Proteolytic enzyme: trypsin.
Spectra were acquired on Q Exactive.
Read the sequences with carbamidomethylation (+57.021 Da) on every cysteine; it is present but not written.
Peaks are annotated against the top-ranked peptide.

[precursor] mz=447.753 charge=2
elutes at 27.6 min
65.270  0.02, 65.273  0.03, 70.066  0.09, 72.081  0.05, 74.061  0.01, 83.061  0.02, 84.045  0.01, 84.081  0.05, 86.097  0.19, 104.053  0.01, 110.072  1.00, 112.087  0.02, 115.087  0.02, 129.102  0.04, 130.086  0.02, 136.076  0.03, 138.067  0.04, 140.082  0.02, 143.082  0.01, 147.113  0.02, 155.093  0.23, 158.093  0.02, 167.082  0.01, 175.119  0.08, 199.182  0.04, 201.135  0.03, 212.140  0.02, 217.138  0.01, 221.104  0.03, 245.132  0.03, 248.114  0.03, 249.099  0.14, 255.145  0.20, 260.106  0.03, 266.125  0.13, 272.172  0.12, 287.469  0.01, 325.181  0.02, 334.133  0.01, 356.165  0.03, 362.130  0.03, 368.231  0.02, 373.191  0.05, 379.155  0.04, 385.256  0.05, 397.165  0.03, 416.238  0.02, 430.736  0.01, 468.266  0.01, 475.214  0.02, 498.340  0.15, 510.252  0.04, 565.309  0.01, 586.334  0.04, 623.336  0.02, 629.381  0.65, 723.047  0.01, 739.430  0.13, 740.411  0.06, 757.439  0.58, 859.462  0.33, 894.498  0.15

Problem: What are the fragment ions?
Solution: 175.12 y1 | 272.17 y2 | 385.26 y3 | 498.34 y4 | 629.38 y5 | 757.44 y6 | 266.13 b2 | 397.17 b3 | 510.25 b4 | 623.34 b5 | 158.09 y1-NH3 | 255.15 y2-NH3 | 368.23 y3-NH3 | 740.41 y6-NH3 | 248.11 b2-H2O | 249.10 b2-NH3 | 379.16 b3-H2O | 894.50 p | 217.14 int(ML-CO) | 245.13 int(ML) | 260.11 int(QM) | 373.19 int(QML) | 70.07 Imm-P | 84.05 Imm-Q-NH3 | 86.10 Imm-L/I | 104.05 Imm-M | 110.07 Imm-H | 112.09 Imm-R-NH3

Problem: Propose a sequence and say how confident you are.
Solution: HQMLLPR
Reliability: 99%

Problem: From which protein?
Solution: Glutaconyl-CoA decarboxylase subunit alpha (FUT82_03405, A0AAE6ITU4, Treponema phagedenis), residues 568 to 574; number of other genes with the same peptide: 2.

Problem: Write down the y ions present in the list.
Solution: y1, y2, y3, y4, y5 and y6.